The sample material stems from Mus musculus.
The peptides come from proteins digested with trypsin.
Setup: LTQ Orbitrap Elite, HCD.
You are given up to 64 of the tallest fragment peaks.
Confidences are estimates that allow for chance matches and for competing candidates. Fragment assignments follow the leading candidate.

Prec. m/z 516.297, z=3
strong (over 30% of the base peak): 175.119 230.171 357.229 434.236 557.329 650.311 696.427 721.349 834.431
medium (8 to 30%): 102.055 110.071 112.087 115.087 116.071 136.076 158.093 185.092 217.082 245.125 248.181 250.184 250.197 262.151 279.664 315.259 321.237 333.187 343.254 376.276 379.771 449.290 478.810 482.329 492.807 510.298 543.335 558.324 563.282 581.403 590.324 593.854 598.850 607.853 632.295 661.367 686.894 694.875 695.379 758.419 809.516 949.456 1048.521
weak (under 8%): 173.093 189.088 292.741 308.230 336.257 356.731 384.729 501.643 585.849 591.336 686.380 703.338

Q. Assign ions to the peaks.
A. y1+ +R = 175.119 | y2+ +S = 262.151 | y3+ +A = 333.187 | y4+ +T = 434.236 | y5+ +E = 563.282 | y6+ +S = 650.311 | y7+ +A = 721.349 | y8+ +L = 834.431 | y9+ +D = 949.456 | y10+ +V = 1048.521 | b1+ +(+229.16)-I = 343.254 | b2++ +R = 250.184 | b4++ +VD = 357.229 | b6++ +LA = 449.290 | b7++ +S = 492.807 | b8++ +E = 557.329 | b9++ +T = 607.853 | b11++ +AS = 686.894 | y1-NH3+ = 158.093 | y2-NH3+ = 245.125 | y6-H2O+ = 632.295 | y7-H2O+ = 703.338 | b2-NH3+ = 482.329 | b3-NH3+ = 581.403 | b4-NH3+ = 696.427 | b5-NH3+ = 809.516 | b9-H2O++ = 598.850 | a1+ = 315.259 | precursor-H2O+++ = 510.298 | int TA = 173.093 | int SE-CO = 189.088 | int SE = 217.082 | imm(E) = 102.055 | imm(R-NH3) = 112.087 | tag ion = 230.171

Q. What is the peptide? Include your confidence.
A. (+229.16)-IRVDLASETASR
Confidence: near certain

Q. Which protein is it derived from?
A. RNA-binding protein 34 (Rbm34, Q8C5L7), residues 277 to 288.